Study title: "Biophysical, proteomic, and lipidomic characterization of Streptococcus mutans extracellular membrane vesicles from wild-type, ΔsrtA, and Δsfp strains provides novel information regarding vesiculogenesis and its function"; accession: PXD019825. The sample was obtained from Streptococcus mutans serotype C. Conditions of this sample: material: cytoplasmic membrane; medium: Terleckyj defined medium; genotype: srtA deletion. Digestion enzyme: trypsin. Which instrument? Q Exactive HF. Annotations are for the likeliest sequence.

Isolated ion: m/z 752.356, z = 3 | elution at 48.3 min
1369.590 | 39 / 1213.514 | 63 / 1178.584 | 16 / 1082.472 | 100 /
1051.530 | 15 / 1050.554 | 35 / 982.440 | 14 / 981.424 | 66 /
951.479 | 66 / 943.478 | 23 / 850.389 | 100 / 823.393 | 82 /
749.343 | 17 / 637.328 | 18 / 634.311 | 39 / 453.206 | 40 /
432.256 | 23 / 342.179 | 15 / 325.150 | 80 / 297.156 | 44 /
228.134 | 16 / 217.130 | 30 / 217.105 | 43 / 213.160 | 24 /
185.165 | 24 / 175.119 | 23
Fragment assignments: 175.12 y1 +R, 432.26 y3 +KE, 634.31 y5 +SD, 749.34 y6 +D, 850.39 y7 +T, 981.42 y8 +M, 1082.47 y9 +T, 1213.51 y10 +M, 1369.59 y12 +GV, 943.48 b9
Rank 1: NDKNTLTVGVMTMTDSDKER
ID confidence: 99%
Modified residues: none | Molecular formula: C90H155N27O36S2 | Calculated mass: 2254.0569 Da | Matched intensity: 47% | Bond coverage: 10 of 19 | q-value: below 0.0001 | Neutral mass: 2254.046 Da | Order taken from the database: N1-V8, S16-D17, K18-E19